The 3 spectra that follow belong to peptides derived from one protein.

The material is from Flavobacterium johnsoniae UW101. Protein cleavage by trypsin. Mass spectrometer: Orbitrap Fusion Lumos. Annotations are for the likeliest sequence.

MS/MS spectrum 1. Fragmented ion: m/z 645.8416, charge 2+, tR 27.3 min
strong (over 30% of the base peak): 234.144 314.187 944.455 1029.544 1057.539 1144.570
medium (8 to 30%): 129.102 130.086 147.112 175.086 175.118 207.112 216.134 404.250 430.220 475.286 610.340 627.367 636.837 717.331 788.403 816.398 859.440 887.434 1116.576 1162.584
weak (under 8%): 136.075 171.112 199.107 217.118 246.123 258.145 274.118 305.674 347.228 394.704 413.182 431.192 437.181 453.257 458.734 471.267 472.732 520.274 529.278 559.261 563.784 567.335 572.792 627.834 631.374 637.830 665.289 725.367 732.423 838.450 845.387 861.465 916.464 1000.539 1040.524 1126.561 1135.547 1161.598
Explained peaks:
mz,ion
147.11,y1
234.14,y2
347.23,y3
404.25,y4
475.29,y5
631.37,y7
732.42,y8
861.47,y9
274.12,b2
430.22,b3
559.26,b4
717.33,b6
816.40,b7
887.43,b8
944.46,b9
472.73,b9(2+)
1057.54,b10
529.28,b10(2+)
1144.57,b11
572.79,b11(2+)
129.10,y1-18
130.09,y1-17
216.13,y2-18
217.12,y2-17
1000.54,y10-17
520.27,b10-18(2+)
1126.56,b11-18
563.78,b11-18(2+)
246.12,a2
788.40,a7
859.44,a8
916.46,a9
1029.54,a10
1116.58,a11
636.84,parent-18(2+)
171.11,int VA
258.15,int TGV
Best hit: SWRETGVAGLSK
Confidence: 99%

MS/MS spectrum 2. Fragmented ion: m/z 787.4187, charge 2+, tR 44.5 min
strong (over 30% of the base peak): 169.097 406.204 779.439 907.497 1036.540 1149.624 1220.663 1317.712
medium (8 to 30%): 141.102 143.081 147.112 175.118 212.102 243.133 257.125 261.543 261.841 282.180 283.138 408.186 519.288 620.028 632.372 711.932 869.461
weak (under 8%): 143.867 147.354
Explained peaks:
mz,ion
175.12,y1
406.20,y4
519.29,y5
632.37,y6
779.44,y7
907.50,y8
1036.54,y9
1149.62,y10
1220.66,y11
1317.71,y12
143.08,b2
257.13,b3
408.19,b5-17
141.10,int PA-28
169.10,int PA
212.10,int NP
243.13,int IE
282.18,int PAI
283.14,int ANP
Best hit: AANPAIEQFLIGSSR
Confidence: 99%

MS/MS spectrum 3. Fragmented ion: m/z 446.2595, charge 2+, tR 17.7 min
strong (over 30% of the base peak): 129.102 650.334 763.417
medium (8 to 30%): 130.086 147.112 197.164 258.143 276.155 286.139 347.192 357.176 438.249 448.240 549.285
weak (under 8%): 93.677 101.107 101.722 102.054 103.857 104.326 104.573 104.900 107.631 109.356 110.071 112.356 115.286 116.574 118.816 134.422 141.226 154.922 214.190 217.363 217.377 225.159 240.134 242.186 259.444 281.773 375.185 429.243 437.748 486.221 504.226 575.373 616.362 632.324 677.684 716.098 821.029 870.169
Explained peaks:
mz,ion
147.11,y1
276.16,y2
347.19,y3
448.24,y4
549.29,y5
650.33,y6
763.42,y7
242.19,b2
616.36,b6
129.10,y1-18
130.09,y1-17
258.14,y2-18
632.32,y6-18
225.16,b2-17
101.11,a1
214.19,a2
437.75,parent-17(2+)
375.19,int TTTA
102.05,imm. E
Best hit: KITTTAEK
Confidence: 99%

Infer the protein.
Aminopeptidase N (Fjoh_1551, A5FJN6).

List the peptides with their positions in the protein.
SWRETGVAGLSK (489-500), KITTTAEK (501-508), AANPAIEQFLIGSSR (556-570).

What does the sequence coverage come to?
That is 35 of 615 residues, so 6%.